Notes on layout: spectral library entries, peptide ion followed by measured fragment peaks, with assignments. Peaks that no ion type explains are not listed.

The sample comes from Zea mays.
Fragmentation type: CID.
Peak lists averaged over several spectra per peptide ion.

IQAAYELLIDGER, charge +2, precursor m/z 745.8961
242.143 28 b2
313.180 67 b3
361.177 29 y3
384.216 54 b4
476.199 44 y4
589.284 68 y5
659.296 18 b6-NH3
676.323 32 b6
680.334 28 y12-H2O++
680.841 33 y12-NH3++
689.340 24 y12++
702.366 100 y6
737.367 29 precursor-NH3++
761.413 19 a7
789.396 30 b7
815.448 97 y7
902.489 19 b8
944.490 94 y8
1107.551 90 y9
1178.590 45 y10
1249.627 84 y11
Estimated probability: 0.99

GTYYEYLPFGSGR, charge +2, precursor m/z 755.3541
232.139 5 y2
586.247 6 a5
614.235 19 b5
620.306 100 y6
733.388 50 y7
746.346 6 precursor-H2O++
749.306 5 a6
759.295 13 b6-H2O
777.295 10 b6
872.380 15 b7-H2O
890.365 10 b7
896.453 42 y8
1025.486 34 y9
1188.555 9 y10
Estimated probability: 0.99

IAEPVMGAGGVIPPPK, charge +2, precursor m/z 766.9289
244.162 6 y2
314.167 14 b3
328.162 8 PVM internal
341.210 21 y3
411.220 10 b4
438.264 100 y4
482.289 11 a5
510.288 14 b5
512.281 7 y11++
551.345 7 y5
610.338 66 y13++
641.320 14 b6
674.856 12 y14++
675.360 13 y14++ isotope
698.345 8 b7
707.440 9 y7
764.455 30 y8
769.386 13 b8
835.491 11 y9
892.512 56 y10
982.490 9 b11
1023.550 41 y11
1095.579 9 b12
1122.622 8 y12
1219.679 14 y13
Estimated probability: 0.99

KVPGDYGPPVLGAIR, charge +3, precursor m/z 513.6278
411.756 12 y8++
416.255 53 y4
497.266 10 b5
529.338 62 y5
628.404 18 y6
656.347 17 y13++
689.350 15 a7
717.345 80 b7
725.456 100 y7
822.509 14 y8
1010.517 15 b10
Estimated probability: 0.99

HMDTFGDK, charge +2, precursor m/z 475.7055
241.107 6 a2
247.069 6 MD internal
262.135 10 y2
269.101 16 b2
319.155 22 y3
320.118 6 FGD internal
330.104 5 MDT-H2O internal
348.116 9 MDT internal
366.116 12 b3-H2O
384.127 21 b3
457.178 6 a4
466.222 22 y4
466.693 5 precursor-H2O++
467.163 16 b4-H2O
485.173 31 b4
549.258 5 y5-H2O
567.268 32 y5
604.245 13 a5
614.230 10 b5-H2O
632.240 13 b5
661.265 6 a6
664.283 7 y6-H2O
665.275 5 y6-H2O isotope
671.250 7 b6-H2O
682.294 69 y6
689.261 21 b6
786.277 7 b7-H2O
795.323 9 y7-H2O
804.286 38 b7
813.332 100 y7
Estimated probability: 0.99